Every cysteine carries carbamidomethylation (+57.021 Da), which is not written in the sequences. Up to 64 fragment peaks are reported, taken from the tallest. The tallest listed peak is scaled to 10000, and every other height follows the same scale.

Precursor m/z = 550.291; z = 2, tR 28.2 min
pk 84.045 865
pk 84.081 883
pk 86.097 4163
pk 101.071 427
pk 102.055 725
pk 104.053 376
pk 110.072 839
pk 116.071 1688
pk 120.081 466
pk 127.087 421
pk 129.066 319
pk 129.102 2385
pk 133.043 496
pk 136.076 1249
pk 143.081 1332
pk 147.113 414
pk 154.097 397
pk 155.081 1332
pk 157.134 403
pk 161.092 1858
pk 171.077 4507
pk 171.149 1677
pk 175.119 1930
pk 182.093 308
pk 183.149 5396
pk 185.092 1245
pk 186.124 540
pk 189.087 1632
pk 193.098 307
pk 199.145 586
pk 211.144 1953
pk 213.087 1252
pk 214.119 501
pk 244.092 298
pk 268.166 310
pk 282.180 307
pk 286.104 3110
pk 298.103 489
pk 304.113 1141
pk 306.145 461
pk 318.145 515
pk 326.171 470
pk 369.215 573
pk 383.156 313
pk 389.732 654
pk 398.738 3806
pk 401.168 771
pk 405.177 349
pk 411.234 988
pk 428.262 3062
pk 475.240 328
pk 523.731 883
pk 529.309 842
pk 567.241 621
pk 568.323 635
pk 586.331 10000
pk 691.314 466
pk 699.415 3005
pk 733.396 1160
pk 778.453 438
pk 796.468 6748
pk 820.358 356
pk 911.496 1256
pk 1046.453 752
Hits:
1. STDPIGTPGVR - secure
PTMs: none
Calculated mass: 1098.5669 Da
Matched intensity: 73%
Protein: Cytochrome c-type biogenesis protein CcmF (ccmF, Q1D7C1)
Residues: 583-593
Species: Myxococcus xanthus
Observed mass: 1098.567 Da
Residues the ladder does not order: S1-T2, P8-V10
Matched peaks:
- 586.331: y(6)
- 796.468: y(8)
- 183.149: int. PI-CO
- 171.077: b(2)-H2O
- 86.097: Imm-L/I
- 398.738: y(8)(2+)
- 286.104: b(3)-H2O
- 428.262: y(4)
- 699.415: y(7)
- 211.144: int. PI
- 175.119: y(1)
- 161.092: a(2)
- 189.087: b(2)
- 155.081: int. PG
- 911.496: y(9)
- 213.087: int. DP
- 185.092: int. DP-CO
- 304.113: b(3)
- 411.234: y(4)-NH3
- 529.309: y(5)
- 401.168: b(4)
- 389.732: y(8)-H2O(2+)
- 568.323: y(6)-H2O
- 369.215: int. PIGT
- 326.171: int. DPI
- 778.453: y(8)-H2O
- 127.087: int. PG-CO
- 383.156: b(4)-H2O
- 268.166: int. PIG
Likely co-fragmented peptide: VVPGYSPEESEHYR, 3+, precursor 550.26. Ions: b(2) 199.145, y(3) 475.240, y(5) 691.314, y(6) 820.358, y(8) 1046.453

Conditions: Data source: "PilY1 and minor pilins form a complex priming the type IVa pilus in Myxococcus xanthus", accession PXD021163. Sample species: Myxococcus xanthus DK 1622. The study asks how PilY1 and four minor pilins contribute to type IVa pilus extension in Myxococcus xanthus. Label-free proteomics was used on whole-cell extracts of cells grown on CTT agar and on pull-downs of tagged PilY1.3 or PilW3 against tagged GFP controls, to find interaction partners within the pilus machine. Conditions of this sample: strain: DK1622 derivative. The digest was prepared with trypsin. The measurements were made on Q Exactive.